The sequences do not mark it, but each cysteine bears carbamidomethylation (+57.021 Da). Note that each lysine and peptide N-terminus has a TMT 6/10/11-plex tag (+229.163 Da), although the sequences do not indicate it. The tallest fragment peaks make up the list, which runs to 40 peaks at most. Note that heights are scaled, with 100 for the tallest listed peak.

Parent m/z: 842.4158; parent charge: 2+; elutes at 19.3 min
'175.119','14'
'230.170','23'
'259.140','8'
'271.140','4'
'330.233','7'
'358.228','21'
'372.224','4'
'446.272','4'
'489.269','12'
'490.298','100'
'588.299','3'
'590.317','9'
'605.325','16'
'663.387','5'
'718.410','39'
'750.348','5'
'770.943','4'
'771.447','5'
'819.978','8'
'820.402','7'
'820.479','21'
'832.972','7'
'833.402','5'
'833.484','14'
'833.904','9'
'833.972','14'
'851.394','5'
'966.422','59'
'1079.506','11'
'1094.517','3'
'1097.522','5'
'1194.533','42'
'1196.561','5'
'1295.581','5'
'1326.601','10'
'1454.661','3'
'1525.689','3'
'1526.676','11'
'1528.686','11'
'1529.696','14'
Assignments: y1 +R at 175.119 | y4 +TLT at 490.298 | y5 +N[Deamidated] at 605.325 | y6 +I at 718.410 | y9 +CTD at 1094.517 | y11 +MT at 1326.601 | b1 +Q at 358.228 | b2 +M at 489.269 | b3 +T at 590.317 | b4 +C at 750.348 | b5 +T at 851.394 | b6 +D at 966.422 | b7 +I at 1079.506 | b8 +N[Deamidated] at 1194.533 | b9 +T at 1295.581 | y2-NH3 at 259.140 | y3-NH3 at 372.224 | y5-NH3 at 588.299 | a1 at 330.233 | precursor-NH3++ at 833.904 | intact tag at 230.170
Peptide: QMTCTDIN[Deamidated]TLTR
Chance of being right: 99%
Modified residues: deamidation on N8
Precursor error: -0.0 ppm
Source protein: Outer dense fiber protein 2 (ODF2, Q5BJF6)
Protein positions: 240-251
Taxon: Homo sapiens
Residues whose order the peaks leave open: L10-T11

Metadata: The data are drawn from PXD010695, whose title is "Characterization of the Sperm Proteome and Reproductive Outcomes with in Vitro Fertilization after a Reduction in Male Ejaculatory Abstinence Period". In terms of species, the sample is from Homo sapiens. Sample details: material: sperm from semen; clinical group: normal. The protease here was trypsin. How were the spectra acquired? On Orbitrap Fusion, using HCD.